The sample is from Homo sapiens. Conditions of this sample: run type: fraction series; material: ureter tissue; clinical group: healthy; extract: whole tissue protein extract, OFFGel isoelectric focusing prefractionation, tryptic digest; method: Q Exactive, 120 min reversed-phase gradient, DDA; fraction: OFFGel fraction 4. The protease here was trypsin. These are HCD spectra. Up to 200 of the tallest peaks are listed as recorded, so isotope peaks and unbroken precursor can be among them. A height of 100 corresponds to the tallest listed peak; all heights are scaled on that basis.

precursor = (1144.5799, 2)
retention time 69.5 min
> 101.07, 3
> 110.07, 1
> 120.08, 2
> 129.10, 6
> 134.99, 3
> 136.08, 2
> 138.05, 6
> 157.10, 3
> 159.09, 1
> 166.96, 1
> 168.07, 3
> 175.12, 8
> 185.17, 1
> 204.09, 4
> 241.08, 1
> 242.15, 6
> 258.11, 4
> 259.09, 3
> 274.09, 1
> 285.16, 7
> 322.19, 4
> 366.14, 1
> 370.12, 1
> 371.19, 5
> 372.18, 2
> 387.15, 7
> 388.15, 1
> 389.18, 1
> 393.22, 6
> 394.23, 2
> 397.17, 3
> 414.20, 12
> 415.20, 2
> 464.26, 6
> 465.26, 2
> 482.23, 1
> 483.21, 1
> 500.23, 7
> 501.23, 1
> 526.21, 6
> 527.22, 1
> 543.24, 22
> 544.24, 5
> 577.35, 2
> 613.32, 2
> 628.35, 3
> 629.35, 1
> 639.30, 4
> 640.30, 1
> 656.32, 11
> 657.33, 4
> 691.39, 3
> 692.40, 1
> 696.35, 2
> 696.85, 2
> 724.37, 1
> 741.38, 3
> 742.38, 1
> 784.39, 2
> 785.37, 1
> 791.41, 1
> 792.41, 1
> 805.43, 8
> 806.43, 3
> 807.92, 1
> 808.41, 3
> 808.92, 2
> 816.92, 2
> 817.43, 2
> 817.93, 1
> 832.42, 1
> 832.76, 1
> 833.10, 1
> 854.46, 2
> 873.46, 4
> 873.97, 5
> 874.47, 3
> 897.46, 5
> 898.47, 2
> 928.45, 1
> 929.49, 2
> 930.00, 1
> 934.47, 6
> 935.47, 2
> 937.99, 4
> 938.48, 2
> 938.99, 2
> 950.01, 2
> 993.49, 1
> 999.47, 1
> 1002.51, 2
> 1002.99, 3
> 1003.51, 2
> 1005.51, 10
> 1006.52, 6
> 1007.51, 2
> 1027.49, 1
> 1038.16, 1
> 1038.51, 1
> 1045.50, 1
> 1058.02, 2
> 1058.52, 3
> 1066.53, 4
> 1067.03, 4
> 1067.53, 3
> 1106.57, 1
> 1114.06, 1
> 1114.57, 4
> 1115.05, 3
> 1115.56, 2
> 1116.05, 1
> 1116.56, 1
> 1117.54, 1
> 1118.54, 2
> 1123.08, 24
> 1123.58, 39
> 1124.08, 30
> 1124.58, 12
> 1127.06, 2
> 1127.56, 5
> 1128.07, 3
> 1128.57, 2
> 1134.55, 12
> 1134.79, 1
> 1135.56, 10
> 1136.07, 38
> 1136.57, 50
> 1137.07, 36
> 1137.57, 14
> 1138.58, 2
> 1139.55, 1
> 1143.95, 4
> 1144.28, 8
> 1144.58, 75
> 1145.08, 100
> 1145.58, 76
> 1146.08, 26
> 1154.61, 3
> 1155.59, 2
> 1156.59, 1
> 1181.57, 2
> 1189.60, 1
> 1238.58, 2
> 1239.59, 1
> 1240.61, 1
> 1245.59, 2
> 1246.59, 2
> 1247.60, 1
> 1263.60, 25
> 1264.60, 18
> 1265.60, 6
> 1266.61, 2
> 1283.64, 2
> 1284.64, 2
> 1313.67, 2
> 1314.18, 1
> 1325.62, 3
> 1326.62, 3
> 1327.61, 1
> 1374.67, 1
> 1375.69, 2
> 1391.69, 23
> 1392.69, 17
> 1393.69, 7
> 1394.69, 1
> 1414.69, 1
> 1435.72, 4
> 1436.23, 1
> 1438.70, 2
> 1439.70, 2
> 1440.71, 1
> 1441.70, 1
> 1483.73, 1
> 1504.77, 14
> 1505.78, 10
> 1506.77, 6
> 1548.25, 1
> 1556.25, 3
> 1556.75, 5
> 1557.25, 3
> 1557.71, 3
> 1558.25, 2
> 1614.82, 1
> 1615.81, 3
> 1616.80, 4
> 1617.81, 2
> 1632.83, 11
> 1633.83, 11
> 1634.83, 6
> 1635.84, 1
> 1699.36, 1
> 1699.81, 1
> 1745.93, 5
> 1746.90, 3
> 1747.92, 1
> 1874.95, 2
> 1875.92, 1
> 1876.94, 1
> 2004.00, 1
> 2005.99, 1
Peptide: (+43.01)-LQEEIQLKEEAENNLAAFR [99%]
PTMs: carbamylation on the N-terminus; Monoisotopic mass: 2287.1444 Da; Intensity explained: 75%; Bonds covered: 18 of 18; Source protein: Desmin (DES, P17661); Location: 194-212; Protein's organism: Homo sapiens
Interpreted peaks: 101.07 [Q immonium] | 120.08 [F immonium] | 129.10 [a1] | 157.10 [b1] | 175.12 [y1] | 241.08 [internal-EE-H2O] | 242.15 [internal-IQ] | 258.11 [internal-QE] | 259.09 [internal-EE] | 285.16 [b2] | 322.19 [y2] | 371.19 [internal-EIQ] | 372.18 [internal-EEI] | 387.15 [internal-QEE] | 388.15 [internal-QEE M+1] | 393.22 [y3] | 394.23 [y3 M+1] | 397.17 [b3-NH3] | 414.20 [b3] | 415.20 [b3 M+1] | 464.26 [y4] | 465.26 [y4 M+1] | 500.23 [internal-QEEI] | 501.23 [internal-QEEI M+1] | 526.21 [b4-NH3] | 527.22 [b4-NH3 M+1] | 543.24 [b4] | 544.24 [b4 M+1] | 577.35 [y5] | 639.30 [b5-NH3] | 640.30 [b5-NH3 M+1] | 656.32 [b5] | 657.33 [b5 M+1] | 691.39 [y6] | 696.35 [y12++] | 696.85 [y12++ M+1] | 784.39 [b6] | 805.43 [y7] | 806.43 [y7 M+1] | 807.92 [y14-H2O++] | 808.41 [y14-NH3++] | 808.92 [y14-NH3++ M+1] | 816.92 [y14++] | 817.43 [y14++ M+1] | 817.93 [y14++ M+2] | 873.46 [y15++] | 873.97 [y15++ M+1] | 874.47 [y15++ M+2] | 897.46 [b7] | 898.47 [b7 M+1] | 934.47 [y8] | 937.99 [y16++] | 938.48 [y16++ M+1] | 938.99 [y16++ M+2] | 993.49 [y17-H2O++] | 1002.51 [y17++] | 1005.51 [y9] | 1006.52 [y9 M+1] | 1007.51 [y9 M+2] | 1058.02 [y18-NH3++] | 1058.52 [y18-NH3++ M+1] | 1066.53 [y18++] | 1067.03 [y18++ M+1] | 1067.53 [y18++ M+2] | 1134.55 [y10] | 1136.07 [prec-NH3++] | 1136.57 [prec-NH3++ M+1] | 1137.07 [prec-NH3++ M+2] | 1137.57 [prec-NH3++ M+3] | 1144.58 [prec++] | 1145.08 [prec++ M+1] | 1145.58 [prec++ M+2] | 1146.08 [prec++ M+3] | 1154.61 [b9] | 1245.59 [y11-H2O] | 1246.59 [y11-H2O M+1] | 1247.60 [y11-H2O M+2] | 1263.60 [y11] | 1264.60 [y11 M+1] | 1265.60 [y11 M+2] | 1266.61 [y11 M+3] | 1283.64 [b10] | 1284.64 [b10 M+1] | 1374.67 [y12-NH3] | 1375.69 [y12-NH3 M+1] | 1391.69 [y12] | 1392.69 [y12 M+1] | 1393.69 [y12 M+2] | 1394.69 [y12 M+3] | 1483.73 [b12] | 1504.77 [y13] | 1505.78 [y13 M+1] | 1506.77 [y13 M+2] | 1614.82 [y14-H2O] | 1615.81 [y14-NH3] | 1632.83 [y14] | 1633.83 [y14 M+1] | 1634.83 [y14 M+2] | 1635.84 [y14 M+3] | 1745.93 [y15] | 1874.95 [y16] | 2004.00 [y17]